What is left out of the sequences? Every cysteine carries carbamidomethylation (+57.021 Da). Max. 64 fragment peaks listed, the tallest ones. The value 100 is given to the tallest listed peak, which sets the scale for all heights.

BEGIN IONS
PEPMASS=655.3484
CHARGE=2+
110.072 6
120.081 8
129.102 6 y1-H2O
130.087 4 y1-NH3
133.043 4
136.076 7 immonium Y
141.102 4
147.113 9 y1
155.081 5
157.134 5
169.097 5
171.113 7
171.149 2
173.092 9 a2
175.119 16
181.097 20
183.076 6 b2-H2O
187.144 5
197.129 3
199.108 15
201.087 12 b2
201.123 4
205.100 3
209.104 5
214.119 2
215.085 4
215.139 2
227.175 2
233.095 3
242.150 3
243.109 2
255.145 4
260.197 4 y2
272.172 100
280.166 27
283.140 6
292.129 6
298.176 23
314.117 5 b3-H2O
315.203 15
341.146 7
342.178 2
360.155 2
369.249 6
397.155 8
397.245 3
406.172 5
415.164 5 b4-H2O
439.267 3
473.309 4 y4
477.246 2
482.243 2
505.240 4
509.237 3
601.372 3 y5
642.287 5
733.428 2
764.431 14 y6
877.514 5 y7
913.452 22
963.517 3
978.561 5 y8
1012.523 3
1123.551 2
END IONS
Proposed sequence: EAMTIYQNVLK (prob. 0.90)
Mods: none; Calculated monoisotopic mass: 1308.6748 Da; Explained intensity: 20%; Bonds covered: 8 of 10; Neutral mass: 1308.682 Da; Order not shown by the fragments: E1-A2, N8-V9

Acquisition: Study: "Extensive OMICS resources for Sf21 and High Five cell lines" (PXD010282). The study covers Spodoptera frugiperda and Trichoplusia ni. Digestion of the proteins employed trypsin. Fragment peaks have been charge-reduced to 1+ wherever their charge could be determined.